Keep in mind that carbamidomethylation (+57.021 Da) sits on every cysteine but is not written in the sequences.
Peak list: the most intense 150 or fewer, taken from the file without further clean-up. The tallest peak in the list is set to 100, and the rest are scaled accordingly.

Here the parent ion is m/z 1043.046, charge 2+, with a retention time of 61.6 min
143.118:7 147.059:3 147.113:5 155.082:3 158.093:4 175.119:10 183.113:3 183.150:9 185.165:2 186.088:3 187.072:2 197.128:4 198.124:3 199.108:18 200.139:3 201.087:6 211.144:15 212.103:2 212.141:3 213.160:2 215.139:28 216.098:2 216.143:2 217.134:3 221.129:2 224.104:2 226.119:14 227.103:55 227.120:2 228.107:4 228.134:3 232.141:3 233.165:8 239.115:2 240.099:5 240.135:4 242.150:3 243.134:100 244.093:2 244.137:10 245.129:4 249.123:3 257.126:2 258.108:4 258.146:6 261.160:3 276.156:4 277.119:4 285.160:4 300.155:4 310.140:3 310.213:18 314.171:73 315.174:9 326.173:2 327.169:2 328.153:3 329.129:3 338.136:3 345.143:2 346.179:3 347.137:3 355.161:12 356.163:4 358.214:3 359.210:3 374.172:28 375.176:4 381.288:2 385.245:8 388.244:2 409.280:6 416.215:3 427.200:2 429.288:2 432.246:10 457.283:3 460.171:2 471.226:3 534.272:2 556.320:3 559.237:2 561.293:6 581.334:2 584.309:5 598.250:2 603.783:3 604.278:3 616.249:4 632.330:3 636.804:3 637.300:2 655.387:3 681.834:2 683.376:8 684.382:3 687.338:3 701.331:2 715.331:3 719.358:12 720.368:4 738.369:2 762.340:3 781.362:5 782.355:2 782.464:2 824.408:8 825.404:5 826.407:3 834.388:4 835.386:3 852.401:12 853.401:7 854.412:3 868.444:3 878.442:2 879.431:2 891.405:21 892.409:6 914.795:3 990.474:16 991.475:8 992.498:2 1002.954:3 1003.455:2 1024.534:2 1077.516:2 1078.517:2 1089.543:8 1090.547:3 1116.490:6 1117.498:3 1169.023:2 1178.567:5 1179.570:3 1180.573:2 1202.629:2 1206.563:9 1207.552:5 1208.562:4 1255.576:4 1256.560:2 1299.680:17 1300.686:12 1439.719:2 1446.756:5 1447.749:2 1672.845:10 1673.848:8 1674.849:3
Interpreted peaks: 243.134 -> b2 | 314.171 -> b3 | 227.103 -> int. PE | 215.139 -> a2 | 374.172 -> int. PEF | 891.405 -> y9 | 199.108 -> int. PE-CO | 310.213 -> int. PLV | 1299.680 -> y13 | 990.474 -> y10 | 211.144 -> int. PL | 719.358 -> y7 | 1300.686 -> y13 isotope | 432.246 -> y4 | 244.137 -> b2 isotope | 1672.845 -> y16 | 183.150 -> int. PL-CO | 315.174 -> b3 isotope | 991.475 -> y10 isotope | 1673.848 -> y16 isotope | 1089.543 -> y11 | 683.376 -> int. PEFPLV | 201.087 -> int. EA | 258.146 -> y2-H2O | 409.280 -> int. PLVV | 561.293 -> y5 | 892.409 -> y9 isotope | 584.309 -> int. PEFPL | 1446.756 -> y14 | 147.113 -> y1 | 240.099 -> int. AEG-H2O | 258.108 -> int. AEG | 276.156 -> y2 | 834.388 -> y8 | 356.163 -> int. PEF-H2O | 228.107 -> int. PE isotope | 375.176 -> int. PEF isotope | 197.128 -> int. VP | 245.129 -> int. FP | 300.155 -> int. EAV | 720.368 -> y7 isotope | 277.119 -> int. EF | 457.283 -> int. FPLV | 1674.849 -> y16 2nd isotope | 632.330 -> y6 | 1090.547 -> y11 isotope | 835.386 -> y8 isotope | 684.382 -> int. PEFPLV isotope | 471.226 -> int. PEFP | 217.134 -> int. FP-CO | 358.214 -> int. FPL | 249.123 -> int. EF-CO | 1202.629 -> y12 | 185.165 -> int. LV-CO | 326.173 -> int. VPE | 187.072 -> int. EG | 1447.749 -> y14 isotope | 216.143 -> a2 isotope | 345.143 -> int. SAEG | 581.334 -> int. PLVVGD | 213.160 -> int. LV
ID: IEAVPEFPLVVGDSAEGVEK - 99%
Modifications: none; Bond coverage: 16 of 19; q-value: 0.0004; Precursor neutral mass: 2084.077 Da; Stretches of unproven order: I1-E2, P5-E6, G17-V18

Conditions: The protein sample was treated with trypsin for digestion. Fragmentation type: HCD.